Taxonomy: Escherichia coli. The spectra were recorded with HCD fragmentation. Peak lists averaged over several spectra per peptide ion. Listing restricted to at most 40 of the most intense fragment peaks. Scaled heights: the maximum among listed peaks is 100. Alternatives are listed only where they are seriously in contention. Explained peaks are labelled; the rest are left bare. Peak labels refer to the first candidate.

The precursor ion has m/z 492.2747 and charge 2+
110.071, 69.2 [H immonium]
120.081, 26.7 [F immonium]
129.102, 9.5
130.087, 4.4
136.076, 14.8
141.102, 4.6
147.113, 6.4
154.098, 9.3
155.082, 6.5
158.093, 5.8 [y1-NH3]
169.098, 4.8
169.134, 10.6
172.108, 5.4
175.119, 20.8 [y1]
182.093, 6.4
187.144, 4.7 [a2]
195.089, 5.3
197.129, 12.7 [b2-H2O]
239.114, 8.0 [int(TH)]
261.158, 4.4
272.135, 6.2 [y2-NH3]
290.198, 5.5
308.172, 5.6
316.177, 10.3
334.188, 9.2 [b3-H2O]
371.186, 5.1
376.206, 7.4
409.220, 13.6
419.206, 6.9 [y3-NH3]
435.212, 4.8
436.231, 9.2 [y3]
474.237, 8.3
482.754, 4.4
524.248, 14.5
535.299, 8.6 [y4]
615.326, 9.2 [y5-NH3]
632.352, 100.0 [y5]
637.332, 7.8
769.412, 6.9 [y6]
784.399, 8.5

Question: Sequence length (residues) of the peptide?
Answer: Number of residues: 8.

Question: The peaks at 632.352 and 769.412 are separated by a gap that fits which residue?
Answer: The gap equals 137.060 and corresponds to histidine (H), which has a residue mass of 137.059.

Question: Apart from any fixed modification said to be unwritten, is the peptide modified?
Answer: None to report.

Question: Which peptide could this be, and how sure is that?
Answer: LTHPVFNR - 0.99

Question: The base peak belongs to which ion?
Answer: Ion y5 is the peak at m/z 632.352: the last 5 residues (PVFNR), charge 1+.

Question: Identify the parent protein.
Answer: Glycine dehydrogenase (decarboxylating) (gcvP, P33195), residues 474 to 481.

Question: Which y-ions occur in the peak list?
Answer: y1, y3, y4, y5 and y6.

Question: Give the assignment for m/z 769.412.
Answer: m/z: 769.412 | Ion: y6 | Description: the last 6 residues (HPVFNR), charge 1+